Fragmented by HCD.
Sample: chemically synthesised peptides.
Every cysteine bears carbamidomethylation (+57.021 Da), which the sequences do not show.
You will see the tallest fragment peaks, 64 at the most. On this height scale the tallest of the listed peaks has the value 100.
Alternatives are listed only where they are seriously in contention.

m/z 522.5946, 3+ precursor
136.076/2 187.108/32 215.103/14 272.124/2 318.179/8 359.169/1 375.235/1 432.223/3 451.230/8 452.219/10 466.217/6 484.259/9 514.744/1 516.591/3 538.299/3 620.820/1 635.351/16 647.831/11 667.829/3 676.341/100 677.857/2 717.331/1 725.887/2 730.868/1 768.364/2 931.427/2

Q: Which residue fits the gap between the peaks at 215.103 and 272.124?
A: The match is glycine (G): gap 57.021, residue mass 57.021.

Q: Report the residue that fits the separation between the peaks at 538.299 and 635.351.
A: Between the peaks lies a gap of 97.052, matching proline (P), for which the residue mass is 97.053.

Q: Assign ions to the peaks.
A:
136.076 imm Y
187.108 a2
215.103 b2
272.124 b3
318.179 y5++
375.235 y3
432.223 y10+++
451.230 y11+++
466.217 b8++
514.744 b9++
516.591 p-H2O+++
538.299 y4
635.351 y5
647.831 y10++
667.829 y11-NH3++
676.341 y11++
768.364 b7
931.427 b8

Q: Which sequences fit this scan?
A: DVGPERNYPYSLR [99%]